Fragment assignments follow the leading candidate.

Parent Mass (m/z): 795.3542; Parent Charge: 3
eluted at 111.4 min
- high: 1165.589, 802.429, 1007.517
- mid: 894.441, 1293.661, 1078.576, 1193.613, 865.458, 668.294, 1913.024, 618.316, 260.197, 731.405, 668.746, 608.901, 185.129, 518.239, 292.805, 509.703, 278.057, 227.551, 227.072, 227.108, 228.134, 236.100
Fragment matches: y2 at 260.197 | y5 at 618.316 | y6 at 731.405 | y7 at 802.429 | y9 at 1078.576 | y10 at 1193.613
Potential peptides:
1. GYEQFAYDGC(cam)DYIALNEDLK (90%)
Formula: C106H150N24O37S
Calculated monoisotopic mass: 2383.0314 Da
Precursor error: +3.9 ppm
Intensity explained: 30%
Bonds covered: 6 of 19
Residues whose order the peaks leave open: G1-C10, Y12-I13, N16-D18, L19-K20

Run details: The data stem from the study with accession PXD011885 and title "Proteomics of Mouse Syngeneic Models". Source species: Mus musculus. Recorded for this sample: strain: RENCA; tumor type: renal cancer; extract: membrane-enriched fraction. Proteins were cut into peptides with trypsin. Measured on Q Exactive (HCD).